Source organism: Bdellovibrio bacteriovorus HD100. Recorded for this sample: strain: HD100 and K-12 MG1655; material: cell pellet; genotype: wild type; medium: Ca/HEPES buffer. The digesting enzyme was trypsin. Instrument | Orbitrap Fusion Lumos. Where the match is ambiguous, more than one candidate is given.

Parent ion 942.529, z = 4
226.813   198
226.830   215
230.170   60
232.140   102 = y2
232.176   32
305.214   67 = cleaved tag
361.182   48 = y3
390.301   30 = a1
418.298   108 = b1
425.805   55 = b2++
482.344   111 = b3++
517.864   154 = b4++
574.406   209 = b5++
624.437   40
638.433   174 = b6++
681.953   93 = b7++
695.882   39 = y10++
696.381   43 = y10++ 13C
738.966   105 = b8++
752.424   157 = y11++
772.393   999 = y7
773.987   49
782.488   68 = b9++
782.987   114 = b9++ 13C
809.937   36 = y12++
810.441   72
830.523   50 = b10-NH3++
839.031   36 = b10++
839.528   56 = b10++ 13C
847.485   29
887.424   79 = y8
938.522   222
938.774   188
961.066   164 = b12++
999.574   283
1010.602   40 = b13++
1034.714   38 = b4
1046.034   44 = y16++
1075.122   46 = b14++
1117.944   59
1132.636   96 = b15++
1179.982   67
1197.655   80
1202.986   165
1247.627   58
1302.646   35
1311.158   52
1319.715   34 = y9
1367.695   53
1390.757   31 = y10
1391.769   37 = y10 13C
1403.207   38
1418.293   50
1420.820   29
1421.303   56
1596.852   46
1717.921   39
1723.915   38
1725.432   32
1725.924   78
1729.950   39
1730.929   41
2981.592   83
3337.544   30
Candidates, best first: {"[+304.2071]-IK[+304.2071]LALQSNSLEDVEDLAK[+304.2071]DPNSIEGR": "very high, 99%"}
Monoisotopic mass: 3766.0934 Da | Explained intensity: 58% | Cleavages seen: 20 of 25 | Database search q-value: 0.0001 | From protein: TolQ protein (tolQ, Q6MQI9) | Neutral mass: 3766.087 Da | Order not shown by the fragments: E11-D12, P20-I23, G25-R26